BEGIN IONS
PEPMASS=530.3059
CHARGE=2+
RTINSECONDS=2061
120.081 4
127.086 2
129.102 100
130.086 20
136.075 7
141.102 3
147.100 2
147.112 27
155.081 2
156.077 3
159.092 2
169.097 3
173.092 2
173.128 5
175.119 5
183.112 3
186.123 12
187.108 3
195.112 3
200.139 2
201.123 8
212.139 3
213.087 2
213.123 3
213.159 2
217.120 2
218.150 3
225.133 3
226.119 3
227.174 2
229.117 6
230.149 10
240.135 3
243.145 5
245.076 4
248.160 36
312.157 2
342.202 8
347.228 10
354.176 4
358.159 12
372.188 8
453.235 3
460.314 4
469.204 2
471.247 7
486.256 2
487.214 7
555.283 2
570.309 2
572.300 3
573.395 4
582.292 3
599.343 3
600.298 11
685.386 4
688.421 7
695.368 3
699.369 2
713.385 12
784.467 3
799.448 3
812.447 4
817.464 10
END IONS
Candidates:
  GGKEDLLVTK 99%
Theoretical neutral mass: 1058.5972 Da
Intensity explained: 83%
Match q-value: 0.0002
Measured neutral mass: 1058.597 Da
Residues whose order the peaks leave open: G1-K3
Fragment assignments:
129.102 → y1-H2O
130.086 → y1-NH3
147.112 → y1
173.128 → int VT-CO
183.112 → int VT-H2O
186.123 → int GK
201.123 → int VT
213.159 → int LV
225.133 → b3-H2O
226.119 → b3-NH3
227.174 → int LL
229.117 → int DL
230.149 → y2-H2O
243.145 → b3
245.076 → int ED
248.160 → y2
342.202 → int DLL
347.228 → y3
354.176 → b4-H2O
358.159 → int EDL
372.188 → b4
460.314 → y4
469.204 → b5-H2O
471.247 → int EDLL
486.256 → int KEDL
487.214 → b5
572.300 → a6
573.395 → y5
582.292 → b6-H2O
600.298 → b6
685.386 → a7
688.421 → y6
695.368 → b7-H2O
713.385 → b7
799.448 → y7-H2O
812.447 → b8
817.464 → y7

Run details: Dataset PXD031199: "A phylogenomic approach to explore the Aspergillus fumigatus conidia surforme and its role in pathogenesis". The sample: material: conidial surface peptides (trypsin shaving); medium: potato dextrose agar. The sample was digested using trypsin. MS/MS acquired on Q Exactive HF.